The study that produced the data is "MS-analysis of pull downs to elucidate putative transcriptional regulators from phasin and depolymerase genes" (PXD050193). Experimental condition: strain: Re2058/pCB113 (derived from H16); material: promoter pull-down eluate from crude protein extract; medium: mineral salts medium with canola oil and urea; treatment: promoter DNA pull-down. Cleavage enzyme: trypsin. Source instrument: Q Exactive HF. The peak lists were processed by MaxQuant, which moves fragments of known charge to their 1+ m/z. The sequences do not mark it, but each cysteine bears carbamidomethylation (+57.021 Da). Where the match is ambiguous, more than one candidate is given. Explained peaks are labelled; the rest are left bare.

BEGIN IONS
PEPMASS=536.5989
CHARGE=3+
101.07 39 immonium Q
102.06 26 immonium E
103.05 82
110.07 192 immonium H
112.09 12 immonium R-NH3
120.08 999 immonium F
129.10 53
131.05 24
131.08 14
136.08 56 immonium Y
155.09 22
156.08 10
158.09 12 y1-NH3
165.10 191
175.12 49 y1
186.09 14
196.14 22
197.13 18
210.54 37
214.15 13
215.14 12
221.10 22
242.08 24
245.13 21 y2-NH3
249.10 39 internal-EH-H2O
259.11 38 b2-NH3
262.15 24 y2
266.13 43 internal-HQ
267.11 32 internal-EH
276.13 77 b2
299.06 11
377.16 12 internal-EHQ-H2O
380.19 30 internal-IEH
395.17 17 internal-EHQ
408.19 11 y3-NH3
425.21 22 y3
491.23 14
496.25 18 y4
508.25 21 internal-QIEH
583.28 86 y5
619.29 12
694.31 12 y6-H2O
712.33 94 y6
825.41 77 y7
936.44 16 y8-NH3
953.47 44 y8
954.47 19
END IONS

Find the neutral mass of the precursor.
Using (m/z − 1.00728) × 3, the mass is 1606.775 Da.

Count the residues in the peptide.
Number of residues: 13.

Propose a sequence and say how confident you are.
#1 FQIEHQIESAYSR | 0.99

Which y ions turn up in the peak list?
y1, y2, y3, y4, y5, y6, y7 and y8.

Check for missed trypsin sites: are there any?
None were missed.

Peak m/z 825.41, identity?
What appears at m/z 825.41 is y7, namely the last 7 residues (IESAYSR), charge 1+.

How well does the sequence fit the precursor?
The calculated value is m/z 536.5986, and the resulting error is +0.6 ppm.